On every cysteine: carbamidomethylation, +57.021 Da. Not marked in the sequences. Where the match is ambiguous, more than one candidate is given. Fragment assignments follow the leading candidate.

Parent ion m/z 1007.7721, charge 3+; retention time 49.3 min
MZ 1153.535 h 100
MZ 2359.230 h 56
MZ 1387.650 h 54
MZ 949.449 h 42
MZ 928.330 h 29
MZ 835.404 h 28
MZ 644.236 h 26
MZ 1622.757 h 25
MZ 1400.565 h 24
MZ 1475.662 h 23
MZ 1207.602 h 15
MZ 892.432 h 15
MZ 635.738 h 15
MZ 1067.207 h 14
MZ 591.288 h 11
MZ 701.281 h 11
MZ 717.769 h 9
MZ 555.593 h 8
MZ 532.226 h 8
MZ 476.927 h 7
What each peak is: {"y6": 591.288, "y8 +PF": 835.404, "y9 +G": 892.432, "y10 +G": 949.449, "y12 +FG": 1153.535, "y14 +SF": 1387.650, "b11": 928.330, "b14 2+ +PFD": 644.236, "b15 +I": 1400.565}
Suggested sequence: EGM[+15.9949]GGGGGGHDPFDIFSSFFGGGPFGGNTSR - 0.90
Modified residues: oxidation on M3
Theoretical neutral mass: 3020.2784 Da
Matched intensity: 64%
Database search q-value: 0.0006

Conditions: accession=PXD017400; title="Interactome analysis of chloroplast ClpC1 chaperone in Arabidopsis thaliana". The sample under study is from Arabidopsis thaliana. Sample details: material: rosette leaf, StrepTactin affinity eluate. The proteins underwent trypsin digestion. Data acquired on Q Exactive.